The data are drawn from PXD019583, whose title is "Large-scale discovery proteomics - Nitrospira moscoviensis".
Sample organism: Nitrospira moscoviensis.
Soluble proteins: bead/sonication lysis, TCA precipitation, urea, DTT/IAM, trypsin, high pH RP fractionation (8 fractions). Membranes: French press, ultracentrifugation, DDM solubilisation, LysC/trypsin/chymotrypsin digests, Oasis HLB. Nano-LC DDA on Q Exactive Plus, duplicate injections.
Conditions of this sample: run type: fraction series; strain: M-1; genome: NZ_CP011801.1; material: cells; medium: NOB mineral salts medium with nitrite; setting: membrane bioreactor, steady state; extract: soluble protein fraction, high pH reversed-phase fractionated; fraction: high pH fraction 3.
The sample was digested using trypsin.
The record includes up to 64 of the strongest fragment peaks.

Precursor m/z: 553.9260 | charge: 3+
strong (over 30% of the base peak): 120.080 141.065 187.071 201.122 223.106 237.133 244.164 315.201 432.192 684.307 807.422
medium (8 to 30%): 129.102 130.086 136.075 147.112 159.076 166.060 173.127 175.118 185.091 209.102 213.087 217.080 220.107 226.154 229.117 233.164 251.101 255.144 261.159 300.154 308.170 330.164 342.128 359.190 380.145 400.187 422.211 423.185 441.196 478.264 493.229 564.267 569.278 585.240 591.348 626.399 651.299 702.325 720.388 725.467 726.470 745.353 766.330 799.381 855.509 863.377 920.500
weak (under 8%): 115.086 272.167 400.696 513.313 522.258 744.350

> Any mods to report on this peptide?
Affirmative: oxidation on M12.

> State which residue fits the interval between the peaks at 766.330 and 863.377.
Observed difference: 97.047. Matching residue: proline (P). Residue mass: 97.053.

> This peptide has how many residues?
14 residues long.

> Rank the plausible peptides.
VHANFDIPDEVM(ox)EK (confidence 99%)

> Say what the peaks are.
120.080 imm F, 129.102 y1-H2O, 130.086 y1-NH3, 147.112 y1, 237.133 b2, 308.170 b3, 342.128 internal PDE, 359.190 y3-CH4SO, 422.211 b4, 423.185 y3, 432.192 y7(2+), 441.196 internal DIPD, 522.258 y4, 569.278 b5, 651.299 y5, 684.307 b6, 702.325 y6-CH4SO, 766.330 y6, 799.381 y7-CH4SO, 863.377 y7
Likely also present: ADLSEIYAPK (2+), giving 187.071 b2, 244.164 y2, 300.154 b3, 315.201 y3, 478.264 y4, 591.348 y5, 720.388 y6, 807.422 y7, 920.500 y8